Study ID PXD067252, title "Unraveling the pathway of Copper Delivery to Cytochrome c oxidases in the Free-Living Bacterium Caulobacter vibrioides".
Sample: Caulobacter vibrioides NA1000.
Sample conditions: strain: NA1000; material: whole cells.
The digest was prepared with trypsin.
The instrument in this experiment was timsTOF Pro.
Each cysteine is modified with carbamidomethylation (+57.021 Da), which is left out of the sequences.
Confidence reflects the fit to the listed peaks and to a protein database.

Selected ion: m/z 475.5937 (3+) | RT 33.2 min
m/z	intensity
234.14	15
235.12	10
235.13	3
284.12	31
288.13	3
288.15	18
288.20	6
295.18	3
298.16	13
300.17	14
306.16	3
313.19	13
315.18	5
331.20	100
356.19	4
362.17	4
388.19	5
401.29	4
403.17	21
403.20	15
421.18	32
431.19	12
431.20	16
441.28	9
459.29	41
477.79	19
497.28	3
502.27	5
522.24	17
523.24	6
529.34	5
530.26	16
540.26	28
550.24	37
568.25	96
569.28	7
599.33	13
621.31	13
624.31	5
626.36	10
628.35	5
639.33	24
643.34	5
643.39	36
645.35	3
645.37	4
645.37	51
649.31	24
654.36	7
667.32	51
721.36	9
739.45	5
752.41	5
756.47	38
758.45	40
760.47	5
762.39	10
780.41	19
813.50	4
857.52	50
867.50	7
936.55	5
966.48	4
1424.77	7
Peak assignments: {"234.14": "y2", "331.20": "y3", "459.29": "y4", "645.37": "y5", "758.45": "y6", "857.52": "y7", "235.12": "b2", "306.16": "b3", "421.18": "b4", "568.25": "b5", "667.32": "b6", "780.41": "b7", "966.48": "b8", "313.19": "y3-H2O", "441.28": "y4-H2O", "628.35": "y5-NH3", "288.15": "b3-H2O", "403.17": "b4-H2O", "550.24": "b5-H2O", "649.31": "b6-H2O", "762.39": "b7-H2O", "540.26": "a5", "639.33": "a6", "752.41": "a7", "1424.77": "precursor", "284.12": "PAD internal", "300.17": "LW internal", "315.18": "WK internal", "362.17": "DFV internal", "530.26": "PADFV internal", "643.34": "PADFVL internal"}
Proposed sequence: HPADFVLWKPSK
Conf.: 99%
Competing matches: none found
Modifications: none
Monoisotopic mass: 1423.7612 Da
Explained intensity: 72%
Cleavages seen: 9 of 11
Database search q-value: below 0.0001
Protein: Cysteine--tRNA ligase (cysS, B8GZS3)
Taxon: Caulobacter vibrioides
Neutral mass: 1423.759 Da